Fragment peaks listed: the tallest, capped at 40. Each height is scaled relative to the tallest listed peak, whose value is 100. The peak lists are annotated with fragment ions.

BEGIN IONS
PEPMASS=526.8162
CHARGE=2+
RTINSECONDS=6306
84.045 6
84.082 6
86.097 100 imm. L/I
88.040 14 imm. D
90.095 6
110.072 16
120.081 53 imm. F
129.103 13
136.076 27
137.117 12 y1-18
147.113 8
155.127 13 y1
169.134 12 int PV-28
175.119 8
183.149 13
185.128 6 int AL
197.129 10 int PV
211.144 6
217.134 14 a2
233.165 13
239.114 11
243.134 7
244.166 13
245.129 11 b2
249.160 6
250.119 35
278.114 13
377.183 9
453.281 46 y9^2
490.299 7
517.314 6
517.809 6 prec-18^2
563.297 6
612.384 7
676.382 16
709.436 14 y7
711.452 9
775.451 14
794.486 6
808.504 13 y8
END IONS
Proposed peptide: FPVDALALAK[+8.0142] (confidence 65%)
Precursor neutral mass: 1051.618 Da

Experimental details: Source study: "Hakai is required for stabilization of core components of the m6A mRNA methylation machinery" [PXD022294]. The sample under study is from Drosophila melanogaster. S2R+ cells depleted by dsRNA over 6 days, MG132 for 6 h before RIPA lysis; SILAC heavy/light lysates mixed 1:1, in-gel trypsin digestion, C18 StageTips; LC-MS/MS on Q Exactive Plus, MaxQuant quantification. Sample conditions: strain: S2R+; material: cells; silac mix: Hakai knockdown (heavy) vs lacZ control knockdown (light), forward. Proteins were subjected to digestion with trypsin. The instrument in this experiment was Q Exactive Plus; ions were fragmented by HCD.